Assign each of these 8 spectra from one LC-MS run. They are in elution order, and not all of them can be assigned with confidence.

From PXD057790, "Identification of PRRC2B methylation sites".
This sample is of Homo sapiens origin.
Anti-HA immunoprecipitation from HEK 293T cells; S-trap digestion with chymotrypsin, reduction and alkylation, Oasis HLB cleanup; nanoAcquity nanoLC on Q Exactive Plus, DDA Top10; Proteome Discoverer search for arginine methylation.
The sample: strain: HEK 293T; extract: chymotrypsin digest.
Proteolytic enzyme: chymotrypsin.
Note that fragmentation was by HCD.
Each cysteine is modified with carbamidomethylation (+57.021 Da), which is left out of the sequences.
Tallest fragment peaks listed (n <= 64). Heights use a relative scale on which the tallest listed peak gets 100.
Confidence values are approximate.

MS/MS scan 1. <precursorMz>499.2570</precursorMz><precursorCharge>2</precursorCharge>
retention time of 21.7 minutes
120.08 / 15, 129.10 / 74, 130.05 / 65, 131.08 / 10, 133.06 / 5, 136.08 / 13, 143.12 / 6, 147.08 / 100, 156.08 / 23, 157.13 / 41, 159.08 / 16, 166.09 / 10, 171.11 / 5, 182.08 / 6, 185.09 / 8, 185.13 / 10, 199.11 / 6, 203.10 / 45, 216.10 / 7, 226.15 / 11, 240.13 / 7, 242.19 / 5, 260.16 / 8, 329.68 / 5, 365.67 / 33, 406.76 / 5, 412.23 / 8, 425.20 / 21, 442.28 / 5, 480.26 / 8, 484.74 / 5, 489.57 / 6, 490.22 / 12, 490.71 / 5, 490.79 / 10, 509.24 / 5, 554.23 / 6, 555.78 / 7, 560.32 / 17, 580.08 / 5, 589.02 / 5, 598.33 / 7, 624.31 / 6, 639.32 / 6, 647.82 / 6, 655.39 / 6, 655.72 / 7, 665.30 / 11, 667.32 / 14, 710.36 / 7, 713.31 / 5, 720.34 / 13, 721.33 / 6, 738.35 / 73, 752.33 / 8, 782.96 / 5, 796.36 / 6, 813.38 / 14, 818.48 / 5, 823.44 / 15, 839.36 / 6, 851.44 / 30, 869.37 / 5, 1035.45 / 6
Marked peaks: 147.08: y1, 260.16: y2, 813.38: y8, 185.13: b2, 480.26: b5, 624.31: b7, 738.35: b8, 851.44: b9, 130.05: y1-NH3, 796.36: y8-NH3, 720.34: b8-H2O, 157.13: a2, 710.36: a8, 823.44: a9, 131.08: internal GT-CO, 143.12: internal IG-CO, 159.08: internal GT, 171.11: internal IG
Sequence: AIGTHGSNIQ
Confidence: confident
Chemical formula: C41H68N14O15
Calculated monoisotopic mass: 996.4989 Da
Precursor error: +0.6 ppm
Protein match: RNA-binding protein FXR1 (FXR1, P51114)
Position in protein: 233-242
Termini: one end was not made by the enzyme
Order not shown by the fragments: A1-I2, G3-H5, G6-S7

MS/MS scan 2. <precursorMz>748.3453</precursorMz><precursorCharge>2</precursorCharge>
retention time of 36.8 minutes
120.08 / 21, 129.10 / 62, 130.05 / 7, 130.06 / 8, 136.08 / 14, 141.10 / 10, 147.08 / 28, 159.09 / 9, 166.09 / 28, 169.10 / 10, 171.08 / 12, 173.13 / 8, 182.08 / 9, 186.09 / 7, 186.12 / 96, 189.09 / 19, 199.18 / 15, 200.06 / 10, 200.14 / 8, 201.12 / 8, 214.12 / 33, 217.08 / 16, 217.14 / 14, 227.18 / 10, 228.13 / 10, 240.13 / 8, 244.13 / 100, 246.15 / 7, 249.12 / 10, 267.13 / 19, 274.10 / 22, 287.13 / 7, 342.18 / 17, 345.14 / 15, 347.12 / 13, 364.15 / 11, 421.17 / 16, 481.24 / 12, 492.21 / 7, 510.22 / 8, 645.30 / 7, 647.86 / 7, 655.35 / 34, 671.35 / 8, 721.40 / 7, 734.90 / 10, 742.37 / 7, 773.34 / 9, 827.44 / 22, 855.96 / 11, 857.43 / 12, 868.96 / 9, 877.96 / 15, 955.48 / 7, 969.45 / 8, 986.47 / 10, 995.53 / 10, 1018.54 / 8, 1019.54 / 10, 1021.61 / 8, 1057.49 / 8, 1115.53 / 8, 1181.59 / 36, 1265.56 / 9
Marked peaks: 166.09: y1, 267.13: y2, 510.22: y5, 214.12: b2, 342.18: b3, 671.35: b6, 857.43: b7, 986.47: b8, 249.12: y2-H2O, 364.15: y3-H2O, 421.17: y4-H2O, 492.21: y5-H2O, 969.45: b8-NH3, 186.12: a2, 274.10: internal GN(+0.98)T, 345.14: internal AGN(+0.98)T, 120.08: immonium F, 159.09: immonium W
Sequence: NVQKSNWEAGN(+0.98)TF
Confidence: confident
Chemical formula: C65H94N18O23
Calculated monoisotopic mass: 1494.6739 Da
Precursor error: +1.4 ppm
Order not shown by the fragments: N1-V2, K4-N6, A9-N11

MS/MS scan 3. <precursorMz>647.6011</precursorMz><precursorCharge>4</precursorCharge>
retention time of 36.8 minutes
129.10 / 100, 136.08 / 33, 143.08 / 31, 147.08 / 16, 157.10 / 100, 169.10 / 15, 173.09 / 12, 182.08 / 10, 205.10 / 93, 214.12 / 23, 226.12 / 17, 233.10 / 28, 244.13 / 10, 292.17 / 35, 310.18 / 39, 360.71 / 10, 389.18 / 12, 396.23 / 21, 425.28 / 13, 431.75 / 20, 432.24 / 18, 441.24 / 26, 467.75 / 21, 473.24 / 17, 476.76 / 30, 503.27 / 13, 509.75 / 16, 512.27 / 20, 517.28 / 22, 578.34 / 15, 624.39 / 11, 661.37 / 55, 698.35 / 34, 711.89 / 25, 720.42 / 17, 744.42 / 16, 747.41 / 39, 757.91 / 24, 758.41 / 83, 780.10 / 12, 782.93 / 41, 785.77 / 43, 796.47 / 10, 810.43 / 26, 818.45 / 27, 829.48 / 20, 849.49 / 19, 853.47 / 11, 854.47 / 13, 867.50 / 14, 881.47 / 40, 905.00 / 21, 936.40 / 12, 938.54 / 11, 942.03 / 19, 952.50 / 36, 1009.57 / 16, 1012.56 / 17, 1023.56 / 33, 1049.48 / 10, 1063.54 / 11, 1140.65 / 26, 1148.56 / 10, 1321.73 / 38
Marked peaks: 512.27: y8(2+), 853.47: y15(2+), 157.10: b2, 782.93: b15(2+), 503.27: y8-H2O(2+), 1063.54: b10-NH3, 129.10: a2, 136.08: immonium Y
Sequence: GVFVRHN(+0.98)ATPVVKASGRELCYIL
Confidence: doubtful
Also possible: GVFVRHNATPVVKASGRELCYIL selected as M+1, doubtful; KSFFKQNEKEKPQANVPSALPSL, doubtful

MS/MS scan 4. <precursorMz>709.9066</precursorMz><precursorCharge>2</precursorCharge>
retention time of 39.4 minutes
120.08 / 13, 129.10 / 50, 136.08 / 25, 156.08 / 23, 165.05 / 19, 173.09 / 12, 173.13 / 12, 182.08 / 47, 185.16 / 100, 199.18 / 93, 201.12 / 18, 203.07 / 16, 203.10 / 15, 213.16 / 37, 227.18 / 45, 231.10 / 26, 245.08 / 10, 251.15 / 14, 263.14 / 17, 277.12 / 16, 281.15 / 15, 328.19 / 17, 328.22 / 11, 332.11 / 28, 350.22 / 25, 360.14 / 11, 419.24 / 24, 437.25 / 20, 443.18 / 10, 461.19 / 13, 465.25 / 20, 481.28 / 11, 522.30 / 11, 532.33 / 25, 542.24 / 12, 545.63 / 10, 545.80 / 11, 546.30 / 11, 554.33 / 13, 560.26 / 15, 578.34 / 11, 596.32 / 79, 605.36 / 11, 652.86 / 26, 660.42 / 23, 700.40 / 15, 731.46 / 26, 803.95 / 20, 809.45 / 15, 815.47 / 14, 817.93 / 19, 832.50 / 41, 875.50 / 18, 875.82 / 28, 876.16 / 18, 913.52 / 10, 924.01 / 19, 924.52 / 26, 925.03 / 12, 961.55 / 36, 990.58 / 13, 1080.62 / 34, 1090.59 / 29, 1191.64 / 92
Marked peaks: 263.14: y2, 419.24: y3, 532.33: y4, 660.42: y5, 731.46: y6, 832.50: y7, 961.55: y8, 481.28: y8(2+), 1090.59: y9, 545.80: y9(2+), 1191.64: y10, 596.32: y10(2+), 652.86: y11(2+), 227.18: b2, 328.22: b3, 578.34: b10(2+), 199.18: a2, 700.40: precursor-H2O(2+), 173.09: internal TA, 203.10: internal TE-CO, 231.10: internal TE, 360.14: internal TEE, 461.19: internal TEET, 120.08: immonium F, 546.30: y9(2+) isotope
Sequence: IITEETAKIRPF selected as M+1
Confidence: confident
Chemical formula: C65H108N16O19
Calculated monoisotopic mass: 1416.7977 Da
Protein match: Phenylalanine--tRNA ligase beta subunit (FARSB, Q9NSD9)
Position in protein: 109-120
Order not shown by the fragments: P11-F12

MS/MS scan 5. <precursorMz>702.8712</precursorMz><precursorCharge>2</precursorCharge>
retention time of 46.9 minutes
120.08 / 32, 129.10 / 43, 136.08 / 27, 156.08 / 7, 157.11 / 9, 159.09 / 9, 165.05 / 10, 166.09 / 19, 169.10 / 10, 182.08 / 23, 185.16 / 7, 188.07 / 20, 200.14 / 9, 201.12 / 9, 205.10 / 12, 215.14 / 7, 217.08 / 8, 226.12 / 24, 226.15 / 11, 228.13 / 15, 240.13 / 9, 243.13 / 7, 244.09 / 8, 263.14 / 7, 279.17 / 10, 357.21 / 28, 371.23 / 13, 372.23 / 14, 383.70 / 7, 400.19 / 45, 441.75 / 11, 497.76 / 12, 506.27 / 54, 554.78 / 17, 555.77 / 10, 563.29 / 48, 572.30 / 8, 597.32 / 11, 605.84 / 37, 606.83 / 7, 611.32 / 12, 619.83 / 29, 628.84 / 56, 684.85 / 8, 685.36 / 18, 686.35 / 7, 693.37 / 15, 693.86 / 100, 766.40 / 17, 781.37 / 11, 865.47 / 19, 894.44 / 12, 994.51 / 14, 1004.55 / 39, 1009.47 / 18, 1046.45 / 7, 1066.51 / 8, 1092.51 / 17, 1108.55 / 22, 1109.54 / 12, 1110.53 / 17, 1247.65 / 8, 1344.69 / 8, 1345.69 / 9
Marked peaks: 166.09: y1, 279.17: y2, 1004.55: y8, 400.19: b3, 441.75: b7(2+), 506.27: b8(2+), 563.29: b9(2+), 619.83: b10(2+), 766.40: b6-NH3, 383.70: b6-NH3(2+), 865.47: b7-NH3, 994.51: b8-NH3, 497.76: b8-NH3(2+), 1108.55: b9-NH3, 554.78: b9-NH3(2+), 611.32: b10-NH3(2+), 693.37: precursor-H2O(2+), 693.86: precursor-NH3(2+), 200.14: internal NL-CO, 228.13: internal NL, 244.09: internal QD, 120.08: immonium F
Sequence: RQDRNLVENLF selected as M+1
Confidence: fairly confident
Chemical formula: C60H98N20O19
Calculated monoisotopic mass: 1402.7317 Da
Protein match: Activating signal cointegrator 1 complex subunit 3 (ASCC3, Q8N3C0)
Position in protein: 788-798
Order not shown by the fragments: R1-D3, R4-V7

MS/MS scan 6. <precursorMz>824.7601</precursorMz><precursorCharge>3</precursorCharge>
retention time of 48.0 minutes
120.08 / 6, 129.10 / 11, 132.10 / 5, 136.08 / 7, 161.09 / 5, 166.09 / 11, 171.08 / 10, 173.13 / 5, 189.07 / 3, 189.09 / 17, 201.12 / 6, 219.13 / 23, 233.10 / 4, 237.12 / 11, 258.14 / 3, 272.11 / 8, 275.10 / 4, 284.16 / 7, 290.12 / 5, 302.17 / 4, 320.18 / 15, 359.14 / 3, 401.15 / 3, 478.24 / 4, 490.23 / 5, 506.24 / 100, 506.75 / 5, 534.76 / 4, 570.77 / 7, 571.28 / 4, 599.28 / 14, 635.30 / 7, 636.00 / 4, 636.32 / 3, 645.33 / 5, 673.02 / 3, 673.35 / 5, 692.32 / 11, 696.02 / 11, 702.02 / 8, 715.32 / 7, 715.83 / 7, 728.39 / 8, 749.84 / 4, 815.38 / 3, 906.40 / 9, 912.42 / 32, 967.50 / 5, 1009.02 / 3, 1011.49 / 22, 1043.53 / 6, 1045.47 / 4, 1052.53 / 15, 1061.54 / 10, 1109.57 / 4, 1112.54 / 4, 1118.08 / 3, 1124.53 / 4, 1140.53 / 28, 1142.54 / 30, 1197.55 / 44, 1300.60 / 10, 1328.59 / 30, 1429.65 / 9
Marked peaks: 166.09: y1, 237.12: y2, 967.50: b18(2+), 1061.54: b20(2+), 1118.08: b21(2+), 636.32: b11-NH3(2+), 1009.02: b19-H2O(2+), 1052.53: b20-H2O(2+), 1109.57: b21-NH3(2+), 201.12: a2, 120.08: immonium F
Sequence: DLKERTNVANFPGHSGPITSIAF selected as M+1
Confidence: tentative

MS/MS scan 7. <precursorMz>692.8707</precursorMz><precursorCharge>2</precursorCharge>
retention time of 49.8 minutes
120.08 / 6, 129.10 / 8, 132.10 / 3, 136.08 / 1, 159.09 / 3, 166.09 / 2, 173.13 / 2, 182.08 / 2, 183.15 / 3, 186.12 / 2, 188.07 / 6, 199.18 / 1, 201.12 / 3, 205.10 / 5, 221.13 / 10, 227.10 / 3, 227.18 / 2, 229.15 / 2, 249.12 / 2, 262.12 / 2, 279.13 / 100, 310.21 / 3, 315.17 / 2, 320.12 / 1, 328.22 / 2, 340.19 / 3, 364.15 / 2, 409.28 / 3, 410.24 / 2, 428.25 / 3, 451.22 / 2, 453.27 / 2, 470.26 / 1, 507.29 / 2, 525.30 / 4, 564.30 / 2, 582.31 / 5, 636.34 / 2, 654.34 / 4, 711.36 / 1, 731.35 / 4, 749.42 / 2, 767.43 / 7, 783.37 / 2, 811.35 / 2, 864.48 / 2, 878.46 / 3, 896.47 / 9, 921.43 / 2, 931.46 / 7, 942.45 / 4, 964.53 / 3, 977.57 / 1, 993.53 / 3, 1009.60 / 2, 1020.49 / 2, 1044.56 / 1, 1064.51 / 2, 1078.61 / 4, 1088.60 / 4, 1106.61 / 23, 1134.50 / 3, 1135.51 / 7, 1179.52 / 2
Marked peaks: 182.08: y1, 279.13: y2, 186.12: b2, 315.17: b3, 654.34: b6, 767.43: b7, 896.47: b8, 993.53: b9, 1106.61: b10, 636.34: b6-H2O, 749.42: b7-H2O, 878.46: b8-H2O, 1088.60: b10-H2O, 1078.61: a10, 199.18: internal LL-CO, 227.10: internal EP, 227.18: internal LL, 340.19: internal PEL, 453.27: internal PELL, 582.31: internal PELLE, 136.08: immonium Y
Sequence: GKEPELLEPIPY
Confidence: fairly confident
Chemical formula: C65H101N13O20
Calculated monoisotopic mass: 1383.7286 Da
Precursor error: -1.3 ppm
Protein match: Large ribosomal subunit protein eL21 (RPL21, P46778)
Position in protein: 145-156
Termini: one end was not made by the enzyme
Order not shown by the fragments: G1-K2, P4-L6

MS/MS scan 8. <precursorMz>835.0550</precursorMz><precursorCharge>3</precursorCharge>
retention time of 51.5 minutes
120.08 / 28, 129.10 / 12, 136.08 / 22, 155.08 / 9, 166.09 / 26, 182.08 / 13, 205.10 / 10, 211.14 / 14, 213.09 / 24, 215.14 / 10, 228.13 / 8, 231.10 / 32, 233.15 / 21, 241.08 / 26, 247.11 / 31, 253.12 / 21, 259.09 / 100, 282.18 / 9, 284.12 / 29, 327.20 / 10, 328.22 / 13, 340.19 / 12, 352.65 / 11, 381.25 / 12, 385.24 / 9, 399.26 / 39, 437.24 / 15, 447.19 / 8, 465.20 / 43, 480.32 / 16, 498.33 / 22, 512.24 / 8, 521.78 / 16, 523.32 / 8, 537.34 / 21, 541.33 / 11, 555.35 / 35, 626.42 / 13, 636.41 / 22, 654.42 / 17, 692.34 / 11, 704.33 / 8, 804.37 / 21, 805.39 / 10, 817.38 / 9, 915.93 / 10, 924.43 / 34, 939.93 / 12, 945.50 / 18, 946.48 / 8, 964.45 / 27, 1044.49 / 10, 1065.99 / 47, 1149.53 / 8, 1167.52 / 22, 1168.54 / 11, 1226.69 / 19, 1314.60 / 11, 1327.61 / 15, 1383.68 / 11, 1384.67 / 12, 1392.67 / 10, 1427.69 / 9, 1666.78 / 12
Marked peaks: 166.09: y1, 253.12: y2, 465.20: y4, 804.37: y7, 1167.52: y10, 1314.60: y11, 1427.69: y12, 924.43: y16(2+), 1065.99: y19(2+), 259.09: b2, 447.19: y4-H2O, 1149.53: y10-H2O, 241.08: b2-H2O, 231.10: a2, 284.12: internal PGE, 340.19: internal ELP, 437.24: internal PLEP, 120.08: immonium F
Sequence: EELPGEPGEHLFPEHPLEPDSF selected as M+1
Confidence: fairly confident
Chemical formula: C114H160N26O38
Calculated monoisotopic mass: 2501.1387 Da
Protein match: Zinc finger CCCH domain-containing protein 4 (ZC3H4, Q9UPT8)
Position in protein: 722-743
Order not shown by the fragments: P4-E6, P7-H10, P13-H15, P16-E18, P19-D20